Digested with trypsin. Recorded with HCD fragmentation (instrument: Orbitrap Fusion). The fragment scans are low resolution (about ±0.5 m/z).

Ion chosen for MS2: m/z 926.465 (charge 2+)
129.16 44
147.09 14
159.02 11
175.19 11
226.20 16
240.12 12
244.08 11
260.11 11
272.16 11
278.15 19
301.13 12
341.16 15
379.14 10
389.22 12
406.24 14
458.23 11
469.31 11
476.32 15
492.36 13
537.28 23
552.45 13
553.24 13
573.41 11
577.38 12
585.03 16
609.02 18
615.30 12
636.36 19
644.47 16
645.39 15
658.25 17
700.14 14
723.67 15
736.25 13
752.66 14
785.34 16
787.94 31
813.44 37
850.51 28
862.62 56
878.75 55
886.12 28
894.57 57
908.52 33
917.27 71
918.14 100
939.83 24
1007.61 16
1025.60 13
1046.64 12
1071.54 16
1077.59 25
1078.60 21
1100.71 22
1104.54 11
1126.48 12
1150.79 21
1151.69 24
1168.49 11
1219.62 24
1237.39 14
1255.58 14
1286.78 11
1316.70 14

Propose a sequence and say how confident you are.
1) KPGWKETNFQVMQMK, 99%

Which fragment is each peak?
* 129.16 = y1-H2O
* 147.09 = y1
* 159.02 = imm W
* 226.20 = b2
* 260.11 = y2-H2O
* 278.15 = y2
* 389.22 = y3-NH3
* 406.24 = y3
* 469.31 = b4
* 537.28 = y4
* 609.02 = b10++
* 636.36 = y5
* 785.34 = y12++
* 787.94 = b13++
* 862.62 = y14++
* 917.27 = precursor-H2O++
* 1025.60 = y8
* 1071.54 = b9-NH3
* 1126.48 = y9
* 1255.58 = y10

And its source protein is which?
Cytoskeleton-associated protein 5 (Ckap5, A2AGT5), residues 647 to 661.